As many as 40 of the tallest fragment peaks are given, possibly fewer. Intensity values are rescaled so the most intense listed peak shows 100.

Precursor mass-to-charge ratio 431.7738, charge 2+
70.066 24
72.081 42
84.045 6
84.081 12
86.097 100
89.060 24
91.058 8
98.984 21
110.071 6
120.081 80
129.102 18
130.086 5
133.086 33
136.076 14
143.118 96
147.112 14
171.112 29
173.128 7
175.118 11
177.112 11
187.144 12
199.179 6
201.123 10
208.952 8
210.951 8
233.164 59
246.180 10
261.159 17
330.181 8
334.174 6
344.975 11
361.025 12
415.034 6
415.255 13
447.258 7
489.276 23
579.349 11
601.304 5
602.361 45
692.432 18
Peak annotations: 147.112 y1; 246.180 y2; 579.349 y5; 692.432 y6; 171.112 b2; 129.102 y1-H2O; 130.086 y1-NH3; 143.118 a2; 173.128 int(LS-CO); 201.123 int(LS); 334.174 int(SFV); 447.258 int(VLSF); 72.081 Imm-V; 84.081 Imm-K-NH3; 86.097 Imm-L/I; 120.081 Imm-F
What it could be:
- AVLSFVVK (confidence 0.99)
PTMs: none | Formula: C42H71N9O10 | Calculated mass: 861.5324 Da | Precursor error: +0.8 ppm | Backbone bonds with an ion: 4 of 7 | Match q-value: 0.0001 | Source protein: m7GpppX diphosphatase (100121865, A0A7M7GFC5) | Position in protein: 315-322 | Taxon: Nasonia vitripennis | Precursor neutral mass: 861.533 Da

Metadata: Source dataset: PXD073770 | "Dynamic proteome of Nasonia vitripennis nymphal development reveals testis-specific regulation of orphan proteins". Origin (species): Nasonia vitripennis. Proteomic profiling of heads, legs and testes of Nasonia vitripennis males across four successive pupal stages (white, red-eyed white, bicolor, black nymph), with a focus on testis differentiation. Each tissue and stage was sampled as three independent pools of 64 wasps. The proteins underwent trypsin digestion. The mass spectrometer used for acquisition was Q Exactive HF.